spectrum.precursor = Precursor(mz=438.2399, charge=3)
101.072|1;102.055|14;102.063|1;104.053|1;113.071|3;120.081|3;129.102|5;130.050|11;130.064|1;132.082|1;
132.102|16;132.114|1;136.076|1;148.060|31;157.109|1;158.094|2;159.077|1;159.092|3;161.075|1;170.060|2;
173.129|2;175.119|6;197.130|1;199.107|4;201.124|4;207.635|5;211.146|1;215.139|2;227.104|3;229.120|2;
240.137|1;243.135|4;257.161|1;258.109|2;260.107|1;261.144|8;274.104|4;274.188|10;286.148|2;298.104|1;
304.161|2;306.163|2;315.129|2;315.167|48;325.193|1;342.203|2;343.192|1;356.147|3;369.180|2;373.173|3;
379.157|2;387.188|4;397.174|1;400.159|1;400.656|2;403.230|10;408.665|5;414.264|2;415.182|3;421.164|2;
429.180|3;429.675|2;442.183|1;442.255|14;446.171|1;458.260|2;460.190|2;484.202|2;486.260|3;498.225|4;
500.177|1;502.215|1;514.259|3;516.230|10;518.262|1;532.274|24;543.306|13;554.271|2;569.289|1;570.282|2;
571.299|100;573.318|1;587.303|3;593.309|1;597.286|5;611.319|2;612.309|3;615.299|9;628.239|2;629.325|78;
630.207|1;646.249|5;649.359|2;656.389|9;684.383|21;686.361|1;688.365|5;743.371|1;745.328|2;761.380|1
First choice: RWVEIPEEVR (99%)
Chemical formula: C59H93N17O17
Calculated mass: 1311.6935 Da
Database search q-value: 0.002
Specificity: one end was not made by the enzyme
Residues whose order the peaks leave open: R1-V3
Marked peaks:
- imm(E), 102.055
- y1-H2O, 157.109
- y1-NH3, 158.094
- imm(W), 159.092
- y1, 175.119
- internal-PE-CO, 199.107
- internal-VE-CO, 201.124
- internal-IP, 211.146
- internal-EI-CO, 215.139
- internal-PE, 227.104
- internal-VE, 229.120
- internal-EI, 243.135
- y2-NH3, 257.161
- y2, 274.188
- y5-H2O^2, 306.163
- y5^2, 315.167
- internal-VEI, 342.203
- internal-PEE, 356.147
- y3, 403.230
- a3, 414.264
- b3, 442.255
- y4-H2O, 514.259
- y4, 532.274
- a4, 543.306
- b4-NH3, 554.271
- b4, 571.299
- y5-H2O, 611.319
- y5, 629.325
- a5, 656.389
- b5, 684.383

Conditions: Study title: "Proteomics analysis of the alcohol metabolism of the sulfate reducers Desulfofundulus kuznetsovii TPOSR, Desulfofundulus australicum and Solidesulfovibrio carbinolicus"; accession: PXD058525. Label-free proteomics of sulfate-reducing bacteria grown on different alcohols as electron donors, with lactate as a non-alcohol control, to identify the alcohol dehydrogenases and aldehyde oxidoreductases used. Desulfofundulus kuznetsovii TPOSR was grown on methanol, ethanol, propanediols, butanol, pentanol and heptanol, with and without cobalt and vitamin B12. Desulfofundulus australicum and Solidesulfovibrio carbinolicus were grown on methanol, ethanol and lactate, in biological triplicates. The protein sample was treated with trypsin for digestion. Precursors were fragmented using HCD; instrument: Orbitrap Exploris 480.